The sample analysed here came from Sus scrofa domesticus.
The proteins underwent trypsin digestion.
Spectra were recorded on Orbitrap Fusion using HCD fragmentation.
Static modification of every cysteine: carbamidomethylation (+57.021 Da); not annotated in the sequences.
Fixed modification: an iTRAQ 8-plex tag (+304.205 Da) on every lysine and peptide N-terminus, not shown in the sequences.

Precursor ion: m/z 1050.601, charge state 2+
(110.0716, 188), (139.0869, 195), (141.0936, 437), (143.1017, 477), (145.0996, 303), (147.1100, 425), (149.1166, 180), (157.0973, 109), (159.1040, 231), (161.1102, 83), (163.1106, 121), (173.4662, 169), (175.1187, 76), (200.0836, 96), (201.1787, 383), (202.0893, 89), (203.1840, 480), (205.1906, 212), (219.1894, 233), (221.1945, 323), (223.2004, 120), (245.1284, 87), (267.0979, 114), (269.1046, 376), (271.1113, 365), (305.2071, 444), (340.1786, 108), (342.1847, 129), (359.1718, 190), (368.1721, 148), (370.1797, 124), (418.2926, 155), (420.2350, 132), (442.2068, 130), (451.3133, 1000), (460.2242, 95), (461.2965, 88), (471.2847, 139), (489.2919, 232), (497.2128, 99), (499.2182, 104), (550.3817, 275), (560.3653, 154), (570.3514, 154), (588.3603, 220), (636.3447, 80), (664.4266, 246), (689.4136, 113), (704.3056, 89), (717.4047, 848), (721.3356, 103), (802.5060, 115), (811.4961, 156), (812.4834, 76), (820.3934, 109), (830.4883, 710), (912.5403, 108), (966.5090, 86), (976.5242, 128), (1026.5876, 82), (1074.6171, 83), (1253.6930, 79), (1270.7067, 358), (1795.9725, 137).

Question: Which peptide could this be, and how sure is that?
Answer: PSVELPFNTFNVK (prob. 99%)

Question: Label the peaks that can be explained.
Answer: y1 at 451.31; y2 at 550.38; y3 at 664.43; y4 at 811.50; y5 at 912.54; y6 at 1026.59; y8 at 1270.71; b2 at 489.29; b3 at 588.36; b4 at 717.40; b5 at 830.49; b7 at 1074.62; y8-NH3 at 1253.69; b2-H2O at 471.28; b3-H2O at 570.35; b5-H2O at 812.48; a2 at 461.30; a3 at 560.37; a4 at 689.41; int. PFN at 359.17

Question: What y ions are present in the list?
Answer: y1, y2, y3, y4, y5, y6 and y8.

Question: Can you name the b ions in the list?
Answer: b2, b3, b4, b5 and b7.